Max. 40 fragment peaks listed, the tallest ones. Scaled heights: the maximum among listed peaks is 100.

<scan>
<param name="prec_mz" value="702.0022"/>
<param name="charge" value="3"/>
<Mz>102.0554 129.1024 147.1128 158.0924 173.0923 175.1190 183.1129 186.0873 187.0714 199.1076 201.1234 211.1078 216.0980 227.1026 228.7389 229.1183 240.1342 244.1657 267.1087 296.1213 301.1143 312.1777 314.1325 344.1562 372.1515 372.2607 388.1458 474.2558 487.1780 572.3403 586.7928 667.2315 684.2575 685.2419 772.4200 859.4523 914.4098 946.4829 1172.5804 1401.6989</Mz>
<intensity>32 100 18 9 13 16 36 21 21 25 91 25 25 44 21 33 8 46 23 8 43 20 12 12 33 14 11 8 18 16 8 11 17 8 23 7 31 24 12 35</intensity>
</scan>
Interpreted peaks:
* 147.1128 = y1 +K
* 244.1657 = y2 +P
* 372.2607 = y3 +K
* 572.3403 = y5 +AE
* 772.4200 = y7 +AE
* 859.4523 = y8 +S
* 946.4829 = y9 +S
* 1172.5804 = y11 +PE
* 586.7928 = y11^2
* 229.1183 = b2 +EV
* 129.1024 = y1-18
* 211.1078 = b2-18
* 914.4098 = b8-18
* 102.0554 = a1
* 201.1234 = a2
* 314.1325 = PES internal
Putative peptide: EVESKETEPESSAEAEKPK [99%]
PTMs: none
Formula: C87H142N22O38
Calculated monoisotopic mass: 2102.9855 Da
Matched intensity: 50%
Bond coverage: 9 of 18
Protein match: CCAAT/enhancer-binding protein zeta (Cebpz, P53569)
Organism: Mus musculus
Stretches of unproven order: E1-V2, E3-E8, P9-E10, A13-E14, A15-E16

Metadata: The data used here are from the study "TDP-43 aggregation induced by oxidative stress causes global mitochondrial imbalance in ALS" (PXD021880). The sample derives from Mus musculus. Proteins were subjected to digestion with trypsin. Instrument = Q Exactive HF. Processing: isotope clusters collapsed and converted to charge 1; other peaks left as measured.